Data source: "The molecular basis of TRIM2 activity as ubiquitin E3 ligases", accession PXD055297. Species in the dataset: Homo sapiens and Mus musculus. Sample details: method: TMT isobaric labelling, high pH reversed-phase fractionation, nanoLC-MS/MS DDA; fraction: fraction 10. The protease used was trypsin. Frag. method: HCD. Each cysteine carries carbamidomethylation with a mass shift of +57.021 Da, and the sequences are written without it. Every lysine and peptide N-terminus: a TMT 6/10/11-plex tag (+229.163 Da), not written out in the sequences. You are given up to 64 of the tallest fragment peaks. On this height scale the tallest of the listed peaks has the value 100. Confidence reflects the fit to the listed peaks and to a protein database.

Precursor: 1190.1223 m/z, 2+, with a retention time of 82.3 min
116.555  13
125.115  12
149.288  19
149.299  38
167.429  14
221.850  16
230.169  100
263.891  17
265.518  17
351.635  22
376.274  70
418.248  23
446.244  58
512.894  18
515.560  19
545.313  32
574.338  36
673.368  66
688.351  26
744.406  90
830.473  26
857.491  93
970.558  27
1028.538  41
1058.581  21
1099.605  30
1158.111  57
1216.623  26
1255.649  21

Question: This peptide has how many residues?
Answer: Residues: 17.

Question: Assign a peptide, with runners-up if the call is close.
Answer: SEVQAIIESTPELDM(+15.99)DK
Estimated probability: 99%

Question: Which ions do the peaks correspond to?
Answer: tag ion = 230.169, y1 = 376.274, a2 = 418.248, b2 = 446.244, b3 = 545.313, y3-CH4SO = 574.338, b4 = 673.368, b5 = 744.406, b6 = 857.491, y7-CH4SO = 1028.538, b8 = 1099.605, precursor-CH4SO++ = 1158.111, y9-CH4SO = 1216.623